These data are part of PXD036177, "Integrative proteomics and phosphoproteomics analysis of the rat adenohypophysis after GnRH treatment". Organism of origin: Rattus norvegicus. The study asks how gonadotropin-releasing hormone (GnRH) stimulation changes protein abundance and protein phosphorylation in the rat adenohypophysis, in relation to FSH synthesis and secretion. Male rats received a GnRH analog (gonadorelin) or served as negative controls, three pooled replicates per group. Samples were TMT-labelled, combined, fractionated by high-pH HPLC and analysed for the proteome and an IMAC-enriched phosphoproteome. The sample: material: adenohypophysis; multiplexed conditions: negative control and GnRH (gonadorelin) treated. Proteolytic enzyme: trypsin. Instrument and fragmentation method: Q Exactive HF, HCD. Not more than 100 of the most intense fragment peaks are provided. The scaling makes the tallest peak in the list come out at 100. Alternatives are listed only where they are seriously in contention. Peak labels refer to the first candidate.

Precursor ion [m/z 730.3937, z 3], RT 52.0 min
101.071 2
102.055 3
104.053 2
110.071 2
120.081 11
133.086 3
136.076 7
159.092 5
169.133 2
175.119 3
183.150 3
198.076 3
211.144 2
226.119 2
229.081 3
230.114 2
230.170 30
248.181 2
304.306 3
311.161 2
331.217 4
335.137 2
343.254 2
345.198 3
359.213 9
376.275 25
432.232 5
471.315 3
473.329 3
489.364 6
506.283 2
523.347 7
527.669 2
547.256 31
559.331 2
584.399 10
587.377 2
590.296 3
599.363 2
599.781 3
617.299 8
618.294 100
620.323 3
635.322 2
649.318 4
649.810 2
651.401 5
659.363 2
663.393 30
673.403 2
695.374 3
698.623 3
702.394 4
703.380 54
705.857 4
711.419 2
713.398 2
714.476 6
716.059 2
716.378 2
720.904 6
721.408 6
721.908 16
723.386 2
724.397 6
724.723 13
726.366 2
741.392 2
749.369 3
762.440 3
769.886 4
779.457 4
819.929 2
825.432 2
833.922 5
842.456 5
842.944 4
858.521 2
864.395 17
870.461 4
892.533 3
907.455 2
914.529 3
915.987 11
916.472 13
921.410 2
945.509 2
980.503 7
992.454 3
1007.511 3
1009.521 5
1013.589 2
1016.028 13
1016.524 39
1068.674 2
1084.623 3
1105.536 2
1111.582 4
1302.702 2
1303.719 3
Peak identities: no assignments
Proposed sequence: unknown